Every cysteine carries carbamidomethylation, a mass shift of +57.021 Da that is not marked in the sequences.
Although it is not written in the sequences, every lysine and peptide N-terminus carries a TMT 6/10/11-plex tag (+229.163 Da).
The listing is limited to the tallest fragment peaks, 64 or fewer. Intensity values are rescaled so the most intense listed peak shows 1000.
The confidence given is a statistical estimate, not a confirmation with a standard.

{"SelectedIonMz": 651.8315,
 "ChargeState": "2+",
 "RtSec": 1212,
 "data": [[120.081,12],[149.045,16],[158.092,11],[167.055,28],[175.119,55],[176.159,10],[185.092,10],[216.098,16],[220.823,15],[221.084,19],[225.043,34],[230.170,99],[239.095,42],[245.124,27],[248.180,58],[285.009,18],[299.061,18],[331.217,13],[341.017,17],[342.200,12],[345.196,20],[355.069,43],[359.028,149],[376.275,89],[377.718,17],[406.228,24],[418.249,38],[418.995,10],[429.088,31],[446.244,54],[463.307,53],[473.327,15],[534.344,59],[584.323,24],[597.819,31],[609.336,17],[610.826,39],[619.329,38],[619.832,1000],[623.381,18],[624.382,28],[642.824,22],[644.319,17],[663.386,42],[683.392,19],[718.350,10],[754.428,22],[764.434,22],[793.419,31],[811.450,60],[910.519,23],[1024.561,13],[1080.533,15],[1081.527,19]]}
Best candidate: TDM(ox)TFTVSR
Match probability: 0.90
Mods: oxidation on M3 | Formula: C52[13C]4H92N13[15N]O19S | Monoisotopic mass: 1301.6488 Da | Explained intensity: 52% | Bonds covered: 4 of 8 | Neutral mass: 1301.648 Da | Order not shown by the fragments: M3-T4, F5-S8
Ion assignments: 120.081 -> imm(F) | 158.092 -> y1-17 | 175.119 -> y1 | 230.170 -> whole tag | 245.124 -> y2-17 | 331.217 -> b1 | 418.249 -> a2 | 446.244 -> b2 | 609.336 -> y5 | 619.832 -> p-64^2 | 642.824 -> p-18^2 | 793.419 -> y7-64

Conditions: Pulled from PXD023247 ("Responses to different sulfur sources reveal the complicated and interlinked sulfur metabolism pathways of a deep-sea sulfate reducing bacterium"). Source species: Oceanidesulfovibrio marinus. Conditions of this sample: run type: fraction series; strain: CS1; material: cells. Protease used: trypsin. Acquisition: HCD on Q Exactive Plus.